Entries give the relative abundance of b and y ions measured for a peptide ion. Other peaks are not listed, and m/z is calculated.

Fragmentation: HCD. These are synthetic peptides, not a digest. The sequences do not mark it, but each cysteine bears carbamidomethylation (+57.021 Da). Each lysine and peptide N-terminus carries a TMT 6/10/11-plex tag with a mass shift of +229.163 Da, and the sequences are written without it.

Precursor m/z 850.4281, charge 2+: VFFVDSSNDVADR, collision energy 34
175.119 100 y1
290.146 5 y2
329.239 100 b1
361.183 10 y3
460.251 86 y4
476.307 52 b2
575.278 6 y5
623.375 40 b3
689.321 4 y6
722.444 28 b4
776.353 6 y7
837.471 78 b5
863.385 89 y8
924.503 9 b6
978.412 20 y9
1011.535 5 b7
1077.481 21 y10
1125.578 3 b8
1224.549 26 y11
1240.605 33 b9
1339.673 5 b10
1371.618 45 y12
1410.710 2 b11
1525.737 14 b12

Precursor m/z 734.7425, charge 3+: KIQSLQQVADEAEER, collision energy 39
175.119 88 y1
294.218 37 b1++
304.162 67 y2
350.760 29 b2++
414.789 92 b3++
433.204 8 y3
458.305 100 b4++
504.241 42 y4
514.847 51 b5++
578.876 74 b6++
587.428 45 b1
633.284 88 y5
642.906 46 b7++
692.440 10 b8++
700.512 16 b2
727.958 4 b9++
748.311 22 y6
785.472 10 b10++
819.348 46 y7
828.571 22 b3
849.993 3 b11++
915.603 18 b4
918.416 34 y8
1028.687 15 b5
1046.475 14 y9
1156.745 13 b6
1174.533 10 y10
1284.804 3 b7
1287.618 6 y11
1374.650 8 y12
1502.708 4 y13
1615.792 6 y14

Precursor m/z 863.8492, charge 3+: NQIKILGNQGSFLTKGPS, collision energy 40
203.103 36 y2
344.213 42 b1
471.810 100 b4++
528.352 67 b5++
584.895 33 b6++
585.356 46 b3
613.405 26 b7++
617.382 50 y4
670.427 38 b8++
682.872 5 y11++
718.430 57 y5
734.456 26 b9++
762.967 29 b10++
806.483 34 b11++
831.514 28 y6
880.017 12 b12++
936.559 10 b13++
942.614 25 b4
978.582 17 y7
1055.698 14 b5
1122.636 13 y9
1123.667 9 y17++
1168.782 8 b6

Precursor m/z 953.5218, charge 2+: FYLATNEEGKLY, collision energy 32
377.239 86 b1
540.302 100 b2
652.423 14 y3
653.386 88 b3
709.445 54 y4
724.423 59 b4
806.443 93 b10++
825.471 24 b5
838.487 28 y5
862.985 56 b11++
939.514 14 b6
967.530 17 y6
1068.556 19 b7
1081.573 25 y7
1182.620 43 y8
1197.599 20 b8
1253.657 51 y9
1366.742 27 y10
1529.805 26 y11

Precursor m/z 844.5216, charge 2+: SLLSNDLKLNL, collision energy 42
246.145 2 y2
317.202 100 b1
430.286 71 b2
543.370 33 b3
630.402 11 b4
665.411 15 b8++
716.487 15 y4
721.953 3 b9++
744.445 8 b5
778.974 4 b10++
829.571 12 y5
859.472 48 b6
972.556 11 b7
1058.641 3 y7
1145.673 7 y8
1258.757 3 y9
1371.841 1 y10

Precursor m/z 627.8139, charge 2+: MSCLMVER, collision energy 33
175.119 100 y1
304.162 7 y2
361.211 21 b1
403.230 4 y3
448.243 7 b2
534.270 6 y4
608.273 26 b3
647.354 6 y5
721.357 52 b4
807.385 7 y6
852.398 54 b5
894.417 25 y7
951.466 25 b6
1080.509 26 b7

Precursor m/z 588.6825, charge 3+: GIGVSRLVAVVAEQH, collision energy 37
156.077 100 y1
284.135 5 y2
287.192 2 b1
400.253 7 b6++
413.178 2 y3
456.795 1 b7++
457.297 3 b3
484.215 4 y4
506.329 5 b8++
541.848 18 b9++
556.366 6 b4
591.382 50 b10++
640.916 50 b11++
643.398 1 b5
676.435 53 b12++
682.352 1 y6
740.956 80 b13++
753.389 2 y7
804.985 35 b14++
1082.688 2 b9
1181.757 3 b10
1280.825 1 b11
1351.862 2 b12
1480.905 3 b13

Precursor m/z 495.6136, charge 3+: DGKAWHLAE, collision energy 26
148.060 5 y1
219.098 9 y2
332.182 5 y3
345.197 2 b1
415.760 6 b4++
469.241 3 y4
508.800 35 b5++
570.822 1 y8++
577.330 100 b6++
633.872 10 b7++
669.390 2 b8++

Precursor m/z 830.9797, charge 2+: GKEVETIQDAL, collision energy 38
132.102 6 y1
203.139 4 y2
287.192 2 b1
446.225 2 y4
501.305 71 b5++
551.829 100 b6++
608.371 35 b7++
644.450 3 b2
672.400 26 b8++
729.914 100 b9++
765.432 8 b10++
773.492 9 b3
872.561 5 b4
1001.603 13 b5
1102.651 13 b6
1215.735 5 b7
1343.793 1 b8
1458.820 1 b9

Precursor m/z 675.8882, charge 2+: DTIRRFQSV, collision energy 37
118.086 3 y1
205.118 6 y2
345.197 27 b1
436.269 13 b5++
446.245 11 b2
453.269 4 y7++
503.793 100 y8++
509.803 6 b6++
559.329 9 b3
573.833 14 b7++
617.349 48 b8++
636.346 18 y5
715.430 6 b4
792.448 4 y6
1006.579 11 y8

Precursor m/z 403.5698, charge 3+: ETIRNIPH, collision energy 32
156.077 26 y1
253.130 18 y2
359.213 4 b1
365.226 22 b4++
422.248 100 b5++
425.748 1 y7++
460.260 11 b2
478.790 53 b6++
527.316 13 b7++
573.345 3 b3
843.489 1 b5